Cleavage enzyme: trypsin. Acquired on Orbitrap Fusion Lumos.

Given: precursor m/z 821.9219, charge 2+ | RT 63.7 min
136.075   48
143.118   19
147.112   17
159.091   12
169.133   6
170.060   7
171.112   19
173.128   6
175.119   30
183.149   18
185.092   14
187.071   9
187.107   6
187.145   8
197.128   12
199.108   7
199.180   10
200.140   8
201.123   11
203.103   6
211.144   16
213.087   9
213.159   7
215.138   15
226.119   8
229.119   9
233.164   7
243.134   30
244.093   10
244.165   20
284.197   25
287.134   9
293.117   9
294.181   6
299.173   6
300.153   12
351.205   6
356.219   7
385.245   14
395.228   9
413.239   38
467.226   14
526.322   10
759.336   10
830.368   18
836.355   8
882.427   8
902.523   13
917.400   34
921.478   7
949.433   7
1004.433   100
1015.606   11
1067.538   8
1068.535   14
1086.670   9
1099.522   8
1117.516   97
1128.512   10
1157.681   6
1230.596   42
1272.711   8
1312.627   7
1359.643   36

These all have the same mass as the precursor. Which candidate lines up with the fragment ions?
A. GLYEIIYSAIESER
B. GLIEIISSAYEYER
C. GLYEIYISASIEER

B. Series b and y, matched ions: 3 for A, 13 for B and 3 for C.

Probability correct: 99%
Labelled peaks: 136.08 is imm. Y | 143.12 is a2 | 171.11 is b2 | 173.13 is int. IS-CO | 175.12 is y1 | 201.12 is int. IS | 215.14 is int. IE-CO | 243.13 is int. IE | 284.20 is b3 | 287.13 is y2-NH3 | 356.22 is int. LIE | 385.25 is a4 | 395.23 is b4-H2O | 413.24 is b4 | 467.23 is y3 | 526.32 is b5 | 759.34 is y5 | 830.37 is y6 | 917.40 is y7 | 1004.43 is y8 | 1117.52 is y9 | 1230.60 is y10 | 1359.64 is y11